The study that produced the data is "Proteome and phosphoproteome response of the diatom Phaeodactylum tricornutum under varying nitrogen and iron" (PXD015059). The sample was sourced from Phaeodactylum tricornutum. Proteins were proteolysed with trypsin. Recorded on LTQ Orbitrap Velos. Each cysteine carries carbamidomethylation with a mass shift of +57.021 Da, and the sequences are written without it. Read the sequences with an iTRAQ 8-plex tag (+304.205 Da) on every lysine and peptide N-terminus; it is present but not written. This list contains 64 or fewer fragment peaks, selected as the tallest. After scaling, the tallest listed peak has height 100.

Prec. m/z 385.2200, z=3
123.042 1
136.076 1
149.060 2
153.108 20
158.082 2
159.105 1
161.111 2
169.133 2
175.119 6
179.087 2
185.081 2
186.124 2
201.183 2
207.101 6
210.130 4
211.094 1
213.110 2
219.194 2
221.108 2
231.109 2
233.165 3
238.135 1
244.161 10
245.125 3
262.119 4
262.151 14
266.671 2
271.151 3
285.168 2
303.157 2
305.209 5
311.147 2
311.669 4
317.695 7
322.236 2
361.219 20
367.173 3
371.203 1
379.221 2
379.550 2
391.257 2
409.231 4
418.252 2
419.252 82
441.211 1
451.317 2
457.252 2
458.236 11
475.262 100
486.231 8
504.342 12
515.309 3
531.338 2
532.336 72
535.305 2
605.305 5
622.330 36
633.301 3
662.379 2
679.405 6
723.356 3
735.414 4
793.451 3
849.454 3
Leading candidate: NLFNVSR (confidence 90%)
PTMs: only the fixed ones
Theoretical neutral mass: 1152.6558 Da
Explained intensity: 76%
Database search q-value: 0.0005
Protein match: Translation initiation factor beta propellor-like domain-containing protein (PTTT1_LOCUS53453, A0A8J9TFC3)
Protein positions: 26-32
Protein's organism: Phaeodactylum tricornutum
Measured neutral mass: 1152.638 Da
Stretches of unproven order: none
Matched peaks:
y1 175.12
y4²⁺ 238.14
y2-NH3 245.13
internal FN 262.12
y2 262.15
y5-NH3²⁺ 303.16
y5²⁺ 311.67
y3 361.22
precursor-H2O³⁺ 379.22
precursor-NH3³⁺ 379.55
a1 391.26
b1 419.25
y4-H2O 457.25
y4-NH3 458.24
y4 475.26
a2 504.34
b2-NH3 515.31
b2 532.34
y5-NH3 605.31
y5 622.33
b3-NH3 662.38
b3 679.41
y6 735.41
b4 793.45